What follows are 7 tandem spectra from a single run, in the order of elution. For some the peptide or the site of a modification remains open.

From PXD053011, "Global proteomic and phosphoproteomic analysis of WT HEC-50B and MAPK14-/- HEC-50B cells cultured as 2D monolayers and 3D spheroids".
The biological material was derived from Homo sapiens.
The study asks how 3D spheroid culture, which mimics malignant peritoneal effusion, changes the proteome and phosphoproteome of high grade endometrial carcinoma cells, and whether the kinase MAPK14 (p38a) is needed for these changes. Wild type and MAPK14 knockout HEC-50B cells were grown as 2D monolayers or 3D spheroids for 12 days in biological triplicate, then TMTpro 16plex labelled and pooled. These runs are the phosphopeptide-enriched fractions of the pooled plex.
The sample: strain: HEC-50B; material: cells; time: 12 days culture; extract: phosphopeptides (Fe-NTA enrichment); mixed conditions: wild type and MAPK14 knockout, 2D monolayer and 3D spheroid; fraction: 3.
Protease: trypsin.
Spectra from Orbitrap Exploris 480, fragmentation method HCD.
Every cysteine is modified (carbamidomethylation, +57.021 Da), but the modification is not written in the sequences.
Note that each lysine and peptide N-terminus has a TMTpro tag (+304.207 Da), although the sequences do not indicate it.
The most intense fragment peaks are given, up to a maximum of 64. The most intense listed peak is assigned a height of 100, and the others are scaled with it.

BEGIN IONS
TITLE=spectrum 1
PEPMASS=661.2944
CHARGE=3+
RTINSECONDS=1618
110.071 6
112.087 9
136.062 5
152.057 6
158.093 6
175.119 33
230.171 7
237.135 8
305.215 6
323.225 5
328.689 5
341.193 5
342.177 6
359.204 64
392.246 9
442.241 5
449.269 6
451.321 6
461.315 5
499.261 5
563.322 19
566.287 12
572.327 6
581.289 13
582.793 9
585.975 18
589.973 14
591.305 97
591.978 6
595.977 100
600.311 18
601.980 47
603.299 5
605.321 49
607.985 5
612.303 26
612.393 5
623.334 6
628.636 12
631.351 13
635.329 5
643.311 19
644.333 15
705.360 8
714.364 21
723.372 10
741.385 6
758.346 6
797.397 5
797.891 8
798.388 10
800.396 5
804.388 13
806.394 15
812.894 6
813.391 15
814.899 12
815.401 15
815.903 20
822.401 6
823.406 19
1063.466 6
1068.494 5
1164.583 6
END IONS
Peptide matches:
#1 SGSS[Phospho]PGLRDGSGT[Phospho]PSR | 85%
#2 SGS[Phospho]SPGLRDGSGT[Phospho]PSR | 10%
Precursor neutral mass: 1980.861 Da; Order not fixed by the main ion series: S3-T13, P14-S15
Ion assignments (first sequence): 175.119 y1; 359.204 y3; 392.246 b1; 449.269 b2; 158.093 y1-NH3; 341.193 y3-H2O; 342.177 y3-NH3; 442.241 y4-H3PO4; 499.261 y5-H3PO4; 643.311 y7-H3PO4; 758.346 y8-H3PO4; 591.305 y12-H3PO4^2; 605.321 b4-H3PO4; 612.303 b9-H2O^2; 644.333 b11-H3PO4^2; 628.636 precursor-H3PO4^3; 112.087 imm(R-NH3); 305.215 whole tag

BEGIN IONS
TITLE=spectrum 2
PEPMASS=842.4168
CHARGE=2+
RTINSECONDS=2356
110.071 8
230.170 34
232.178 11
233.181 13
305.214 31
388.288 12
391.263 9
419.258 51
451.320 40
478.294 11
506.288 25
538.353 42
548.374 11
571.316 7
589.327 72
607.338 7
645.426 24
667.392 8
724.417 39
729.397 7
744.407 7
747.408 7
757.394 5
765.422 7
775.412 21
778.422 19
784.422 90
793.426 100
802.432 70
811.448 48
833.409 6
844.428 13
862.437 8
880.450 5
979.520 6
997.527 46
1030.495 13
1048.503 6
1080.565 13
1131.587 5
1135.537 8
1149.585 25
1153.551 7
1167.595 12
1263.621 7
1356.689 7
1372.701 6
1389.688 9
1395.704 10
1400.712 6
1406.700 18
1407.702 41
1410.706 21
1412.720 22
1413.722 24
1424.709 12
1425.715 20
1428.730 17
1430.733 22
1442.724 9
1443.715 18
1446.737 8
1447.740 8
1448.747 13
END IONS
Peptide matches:
#1 NST[Phospho]WSGESK | 75%
#2 NSTWS[Phospho]GESK | 25%
Precursor neutral mass: 1682.819 Da
Ion assignments (first sequence): 451.320 y1; 538.353 y2; 667.392 y3; 724.417 y4; 811.448 y5; 997.527 y6; 419.258 b1; 506.288 b2; 979.520 y6-H2O; 1080.565 y7-H3PO4; 1167.595 y8-H3PO4; 589.327 b3-H3PO4; 775.412 b4-H3PO4; 862.437 b5-H3PO4; 1048.503 b7-H3PO4; 1135.537 b8-H3PO4; 391.263 a1; 478.294 a2; 793.426 precursor-H3PO4^2; 833.409 precursor-H2O^2; 305.214 whole tag

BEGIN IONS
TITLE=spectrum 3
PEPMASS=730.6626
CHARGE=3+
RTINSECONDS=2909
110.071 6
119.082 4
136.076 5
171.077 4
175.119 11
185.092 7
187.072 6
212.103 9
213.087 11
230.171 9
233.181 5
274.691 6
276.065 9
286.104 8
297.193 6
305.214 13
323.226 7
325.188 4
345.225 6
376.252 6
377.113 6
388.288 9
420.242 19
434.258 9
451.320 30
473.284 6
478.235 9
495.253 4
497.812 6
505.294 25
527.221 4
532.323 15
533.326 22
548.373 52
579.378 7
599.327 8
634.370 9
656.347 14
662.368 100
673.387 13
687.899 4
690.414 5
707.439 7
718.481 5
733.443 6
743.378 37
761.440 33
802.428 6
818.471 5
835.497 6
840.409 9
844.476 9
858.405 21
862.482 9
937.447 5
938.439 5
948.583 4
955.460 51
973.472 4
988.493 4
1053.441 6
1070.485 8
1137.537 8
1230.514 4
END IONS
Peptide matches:
#1 DLEVTCDPDSGGS[Phospho]QGLR | 98%
Precursor neutral mass: 2188.966 Da; Order not fixed by the main ion series: C6-D7, P8-S13, G15-L16
Ion assignments: 175.119 y1; 345.225 y3; 473.284 y4; 1053.441 y10; 527.221 y10^2; 420.242 b1; 533.326 b2; 662.368 b3; 761.440 b4; 862.482 b5; 1137.537 b7; 599.327 y6-H3PO4; 656.347 y7-H3PO4; 743.378 y8-H3PO4; 858.405 y9-H3PO4; 955.460 y10-H3PO4; 478.235 y10-H3PO4^2; 1070.485 y11-H3PO4; 1230.514 y12-H3PO4; 844.476 b5-H2O; 634.370 a3; 733.443 a4; 185.092 internal-DP-CO; 213.087 internal-DP; 276.065 internal-CD; 377.113 internal-TCD; 305.214 whole tag

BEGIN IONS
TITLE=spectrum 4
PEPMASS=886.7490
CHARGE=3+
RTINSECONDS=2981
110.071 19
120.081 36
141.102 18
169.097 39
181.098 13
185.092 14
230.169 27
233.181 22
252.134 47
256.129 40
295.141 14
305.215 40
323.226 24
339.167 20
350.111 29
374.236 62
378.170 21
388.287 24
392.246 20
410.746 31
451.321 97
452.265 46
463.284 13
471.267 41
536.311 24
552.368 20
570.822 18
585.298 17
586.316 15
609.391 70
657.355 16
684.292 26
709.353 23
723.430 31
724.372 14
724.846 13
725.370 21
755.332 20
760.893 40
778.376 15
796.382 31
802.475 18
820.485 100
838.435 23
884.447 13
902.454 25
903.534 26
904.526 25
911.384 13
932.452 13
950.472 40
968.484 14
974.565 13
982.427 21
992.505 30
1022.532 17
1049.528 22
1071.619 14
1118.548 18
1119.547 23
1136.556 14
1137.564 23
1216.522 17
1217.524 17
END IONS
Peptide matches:
#1 S[Phospho]PDASSAFSPASPAT[Phospho]PNGTK | 99%
Precursor neutral mass: 2657.225 Da; Order not fixed by the main ion series: S1-D3, S5-S12, P13-T15
Ion assignments: 451.321 y1; 552.368 y2; 609.391 y3; 723.430 y4; 820.485 y5; 410.746 y5^2; 585.298 y8^2; 684.292 b3; 755.332 b4; 802.475 y5-H2O; 452.265 y6-H3PO4^2; 974.565 y7-H3PO4; 1071.619 y8-H3PO4; 536.311 y8-H3PO4^2; 586.316 b3-H3PO4; 657.355 b4-H3PO4; 911.384 b6-H2O; 902.454 b7-H3PO4; 982.427 b7-H2O; 1049.528 b8-H3PO4; 1136.556 b9-H3PO4; 1216.522 b9-H2O; 141.102 internal-PA-CO; 169.097 internal-PA; 185.092 internal-SP; 256.129 internal-SPA; 350.111 internal-PAT[Phospho]; 120.081 imm(F); 305.215 whole tag; 1217.524 b9-H2O iso1

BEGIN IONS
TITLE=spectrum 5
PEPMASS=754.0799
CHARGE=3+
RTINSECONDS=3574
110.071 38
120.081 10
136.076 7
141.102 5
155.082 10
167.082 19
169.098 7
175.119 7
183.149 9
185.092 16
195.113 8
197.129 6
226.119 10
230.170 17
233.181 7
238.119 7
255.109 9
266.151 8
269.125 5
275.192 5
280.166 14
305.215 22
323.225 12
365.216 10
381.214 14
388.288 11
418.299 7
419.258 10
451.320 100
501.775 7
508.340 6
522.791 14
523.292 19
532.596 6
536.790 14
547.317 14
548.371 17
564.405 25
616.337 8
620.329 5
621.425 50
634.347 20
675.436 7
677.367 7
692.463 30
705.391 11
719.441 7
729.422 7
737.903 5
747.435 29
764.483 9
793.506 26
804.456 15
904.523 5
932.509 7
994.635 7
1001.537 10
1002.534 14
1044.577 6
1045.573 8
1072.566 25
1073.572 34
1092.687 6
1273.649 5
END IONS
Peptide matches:
#1 NQSLGQS[Phospho]APSLTAGLK | 95%
#2 NQSLGQSAPS[Phospho]LTAGLK | 5%
Precursor neutral mass: 2259.218 Da; Order not fixed by the main ion series: S7-L11
Ion assignments (first sequence): 451.320 y1; 564.405 y2; 621.425 y3; 692.463 y4; 793.506 y5; 419.258 b1; 547.317 b2; 634.347 b3; 747.435 b4; 804.456 b5; 932.509 b6; 675.436 y4-NH3; 616.337 b3-H2O; 729.422 b4-H2O; 1001.537 b7-H3PO4; 1072.566 b8-H3PO4; 719.441 a4; 904.523 a6; 141.102 internal-AP-CO; 167.082 internal-PS-H2O; 169.098 internal-AP; 185.092 internal-PS; 305.215 whole tag

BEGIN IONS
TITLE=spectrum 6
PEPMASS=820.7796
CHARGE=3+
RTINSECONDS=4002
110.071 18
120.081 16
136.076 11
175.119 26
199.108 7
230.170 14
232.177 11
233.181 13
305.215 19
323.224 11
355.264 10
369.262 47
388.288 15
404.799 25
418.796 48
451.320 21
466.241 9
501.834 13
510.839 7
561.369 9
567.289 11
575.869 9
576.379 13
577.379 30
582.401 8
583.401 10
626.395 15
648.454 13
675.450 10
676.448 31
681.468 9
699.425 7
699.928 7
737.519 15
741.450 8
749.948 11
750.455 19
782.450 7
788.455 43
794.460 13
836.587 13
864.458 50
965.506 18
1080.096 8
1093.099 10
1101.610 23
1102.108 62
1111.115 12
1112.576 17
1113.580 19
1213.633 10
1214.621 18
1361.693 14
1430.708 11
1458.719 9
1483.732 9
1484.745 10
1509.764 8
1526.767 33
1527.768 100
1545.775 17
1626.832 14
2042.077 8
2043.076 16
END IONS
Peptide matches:
#1 KVPS[Phospho]FTFTPTVTYQR | 90%
#2 KVPSFT[Phospho]FTPTVTYQR | 10%
Precursor neutral mass: 2459.317 Da; Order not fixed by the main ion series: P3-F5, P9-V11, Y13-Q14
Ion assignments (first sequence): 175.119 y1; 466.241 y3; 567.289 y4; 864.458 y7; 965.506 y8; 1112.576 y9; 1213.633 y10; 737.519 b1; 369.262 b1^2; 836.587 b2; 418.796 b2^2; 1526.767 y13-H3PO4; 501.834 b4-H3PO4^2; 699.425 b7-H3PO4^2; 749.948 b8-H3PO4^2; 120.081 imm(F); 136.076 imm(Y); 305.215 whole tag; 699.928 b7-H3PO4^2 iso1; 750.455 b8-H3PO4^2 iso1; 1113.580 y9 iso1

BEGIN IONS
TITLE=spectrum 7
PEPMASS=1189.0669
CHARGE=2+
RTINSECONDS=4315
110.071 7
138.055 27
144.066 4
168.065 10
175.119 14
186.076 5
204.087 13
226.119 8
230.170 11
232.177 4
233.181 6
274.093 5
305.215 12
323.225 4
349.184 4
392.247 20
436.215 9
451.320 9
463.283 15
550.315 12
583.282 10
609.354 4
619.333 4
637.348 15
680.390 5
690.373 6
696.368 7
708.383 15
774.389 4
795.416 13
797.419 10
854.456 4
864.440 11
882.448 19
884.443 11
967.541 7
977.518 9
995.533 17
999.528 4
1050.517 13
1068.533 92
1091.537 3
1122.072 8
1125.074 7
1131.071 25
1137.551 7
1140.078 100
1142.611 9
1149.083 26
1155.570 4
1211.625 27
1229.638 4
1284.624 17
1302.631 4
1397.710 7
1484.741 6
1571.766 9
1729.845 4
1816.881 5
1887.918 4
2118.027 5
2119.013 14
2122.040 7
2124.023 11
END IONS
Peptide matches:
#1 SASSASSLFS[Phospho]PSSTLFSSSR | 90%
#2 SASSASSLFSPS[Phospho]STLFSSSR | 10%
Precursor neutral mass: 2376.119 Da; Order not fixed by the main ion series: P11-S12
Ion assignments (first sequence): 175.119 y1; 349.184 y3; 436.215 y4; 583.282 y5; 696.368 y6; 797.419 y7; 884.443 y8; 1068.533 y10; 392.247 b1; 463.283 b2; 550.315 b3; 637.348 b4; 708.383 b5; 795.416 b6; 882.448 b7; 995.533 b8; 1142.611 b9; 1050.517 y10-H2O; 1137.551 y11-H3PO4; 1284.624 y12-H3PO4; 1397.710 y13-H3PO4; 1484.741 y14-H3PO4; 1571.766 y15-H3PO4; 1729.845 y17-H3PO4; 1816.881 y18-H3PO4; 1887.918 y19-H3PO4; 619.333 b4-H2O; 690.373 b5-H2O; 864.440 b7-H2O; 977.518 b8-H2O; 1211.625 b10-H3PO4; 609.354 a4; 680.390 a5; 854.456 a7; 967.541 a8; 1140.078 precursor-H3PO4^2; 305.215 whole tag